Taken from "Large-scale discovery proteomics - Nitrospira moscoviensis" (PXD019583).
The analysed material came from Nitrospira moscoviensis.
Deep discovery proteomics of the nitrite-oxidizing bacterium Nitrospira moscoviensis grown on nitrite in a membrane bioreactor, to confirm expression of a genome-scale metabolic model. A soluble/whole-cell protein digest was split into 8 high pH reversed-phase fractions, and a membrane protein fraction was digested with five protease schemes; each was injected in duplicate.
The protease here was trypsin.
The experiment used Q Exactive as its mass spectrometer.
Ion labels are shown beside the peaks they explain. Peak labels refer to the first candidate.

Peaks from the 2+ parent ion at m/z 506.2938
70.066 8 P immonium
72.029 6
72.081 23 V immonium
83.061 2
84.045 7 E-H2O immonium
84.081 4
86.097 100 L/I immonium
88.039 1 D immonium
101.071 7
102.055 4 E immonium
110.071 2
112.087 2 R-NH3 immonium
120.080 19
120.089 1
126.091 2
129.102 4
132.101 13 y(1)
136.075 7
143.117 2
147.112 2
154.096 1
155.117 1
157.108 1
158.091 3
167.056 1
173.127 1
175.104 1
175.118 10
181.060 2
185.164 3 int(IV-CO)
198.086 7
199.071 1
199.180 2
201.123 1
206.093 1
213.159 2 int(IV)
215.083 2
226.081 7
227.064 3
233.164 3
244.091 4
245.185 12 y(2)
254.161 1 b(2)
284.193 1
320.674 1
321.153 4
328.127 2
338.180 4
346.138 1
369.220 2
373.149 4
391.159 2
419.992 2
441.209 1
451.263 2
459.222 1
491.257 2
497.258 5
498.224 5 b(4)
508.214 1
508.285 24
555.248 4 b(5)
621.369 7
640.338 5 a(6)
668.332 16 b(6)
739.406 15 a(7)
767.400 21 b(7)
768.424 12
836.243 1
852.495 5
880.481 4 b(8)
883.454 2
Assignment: RPEDGIVLI
Estimated confidence: 0.99
Also possible: none in contention
Mods: none
Elemental formula: C45H78N12O14
Theoretical neutral mass: 1010.5760 Da
Intensity explained: 55%
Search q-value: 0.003
Specificity: one end was not made by the enzyme